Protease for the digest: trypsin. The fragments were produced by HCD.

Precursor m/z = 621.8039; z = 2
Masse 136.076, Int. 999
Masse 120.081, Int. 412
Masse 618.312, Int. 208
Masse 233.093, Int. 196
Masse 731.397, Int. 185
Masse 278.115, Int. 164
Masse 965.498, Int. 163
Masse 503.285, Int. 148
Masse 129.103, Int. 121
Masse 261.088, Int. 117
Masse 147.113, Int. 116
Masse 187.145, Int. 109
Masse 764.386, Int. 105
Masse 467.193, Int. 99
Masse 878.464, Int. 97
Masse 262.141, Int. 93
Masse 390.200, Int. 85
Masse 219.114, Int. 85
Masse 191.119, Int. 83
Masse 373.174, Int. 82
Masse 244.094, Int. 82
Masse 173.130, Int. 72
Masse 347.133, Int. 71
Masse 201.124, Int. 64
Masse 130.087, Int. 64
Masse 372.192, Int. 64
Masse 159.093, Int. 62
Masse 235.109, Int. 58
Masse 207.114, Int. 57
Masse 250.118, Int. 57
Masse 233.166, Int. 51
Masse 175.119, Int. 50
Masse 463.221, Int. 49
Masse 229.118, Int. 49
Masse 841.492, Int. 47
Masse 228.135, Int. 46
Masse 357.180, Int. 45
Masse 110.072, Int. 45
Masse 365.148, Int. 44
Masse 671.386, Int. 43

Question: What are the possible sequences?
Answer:
1. YNSFIDLQDK, probability 0.99

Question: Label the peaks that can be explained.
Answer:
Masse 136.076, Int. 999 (immonium Y)
Masse 120.081, Int. 412 (immonium F)
Masse 618.312, Int. 208 (y5)
Masse 233.093, Int. 196 (unassigned)
Masse 731.397, Int. 185 (y6)
Masse 278.115, Int. 164 (b2)
Masse 965.498, Int. 163 (y8)
Masse 503.285, Int. 148 (y4)
Masse 129.103, Int. 121 (y1-H2O)
Masse 261.088, Int. 117 (b2-NH3)
Masse 147.113, Int. 116 (y1)
Masse 187.145, Int. 109 (unassigned)
Masse 764.386, Int. 105 (unassigned)
Masse 467.193, Int. 99 (unassigned)
Masse 878.464, Int. 97 (y7)
Masse 262.141, Int. 93 (y2)
Masse 390.200, Int. 85 (y3)
Masse 219.114, Int. 85 (unassigned)
Masse 191.119, Int. 83 (unassigned)
Masse 373.174, Int. 82 (y3-NH3)
Masse 244.094, Int. 82 (internal QD)
Masse 173.130, Int. 72 (unassigned)
Masse 347.133, Int. 71 (b3-H2O)
Masse 201.124, Int. 64 (internal ID-CO)
Masse 130.087, Int. 64 (y1-NH3)
Masse 372.192, Int. 64 (y3-H2O)
Masse 159.093, Int. 62 (unassigned)
Masse 235.109, Int. 58 (internal SF)
Masse 207.114, Int. 57 (internal SF-CO)
Masse 250.118, Int. 57 (a2)
Masse 233.166, Int. 51 (unassigned)
Masse 175.119, Int. 50 (unassigned)
Masse 463.221, Int. 49 (internal SFID)
Masse 229.118, Int. 49 (internal ID)
Masse 841.492, Int. 47 (unassigned)
Masse 228.135, Int. 46 (unassigned)
Masse 357.180, Int. 45 (internal DLQ)
Masse 110.072, Int. 45 (unassigned)
Masse 365.148, Int. 44 (b3)
Masse 671.386, Int. 43 (unassigned)

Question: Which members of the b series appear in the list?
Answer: b2 and b3.

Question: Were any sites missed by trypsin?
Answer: The peptide contains none.

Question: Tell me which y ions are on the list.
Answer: y1, y2, y3, y4, y5, y6, y7 and y8.